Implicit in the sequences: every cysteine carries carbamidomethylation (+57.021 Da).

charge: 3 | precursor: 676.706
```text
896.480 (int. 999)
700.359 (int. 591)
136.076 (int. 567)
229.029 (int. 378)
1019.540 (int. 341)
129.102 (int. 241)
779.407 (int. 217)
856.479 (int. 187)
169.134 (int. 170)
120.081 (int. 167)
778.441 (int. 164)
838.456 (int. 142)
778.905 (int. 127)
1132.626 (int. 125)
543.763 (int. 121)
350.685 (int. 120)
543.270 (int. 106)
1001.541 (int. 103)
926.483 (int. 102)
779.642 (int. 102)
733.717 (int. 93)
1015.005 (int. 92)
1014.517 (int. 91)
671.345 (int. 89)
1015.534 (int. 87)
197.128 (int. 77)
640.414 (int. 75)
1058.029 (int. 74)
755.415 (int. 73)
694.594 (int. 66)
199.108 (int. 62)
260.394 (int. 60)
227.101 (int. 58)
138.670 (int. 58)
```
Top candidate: KLLDAVDTYIPVPARDLE
Reliability: 90%
Elemental formula: C92H150N22O29 | Calculated mass: 2027.0939 Da | Intensity explained: 57% | Bond coverage: 5 of 17 | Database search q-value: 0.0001 | Protein match: Elongation factor Tu, mitochondrial (TUFM, P49411) | Position in protein: 241-258 | Precursor neutral mass: 2027.096 Da | Residues the ladder does not order: K1-V6, D7-T8, P11-V12, P13-E18
Labelled peaks: 136.076 [Imm-Y], 169.134 [b3-H2O²⁺], 197.128 [internal PV], 350.685 [y6²⁺], 640.414 [b6], 700.359 [y6], 838.456 [b8-H2O], 856.479 [b8], 896.480 [y8], 1001.541 [b9-H2O], 1019.540 [b9], 1132.626 [b10]

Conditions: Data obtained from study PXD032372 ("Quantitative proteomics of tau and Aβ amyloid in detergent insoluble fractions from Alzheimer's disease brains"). Sample organism: Homo sapiens. Sample conditions: material: frontal cortex; clinical group: Alzheimer's disease. The proteins had been digested by Lys-N. Peptides were fragmented with HCD and the spectra were recorded on Orbitrap Eclipse.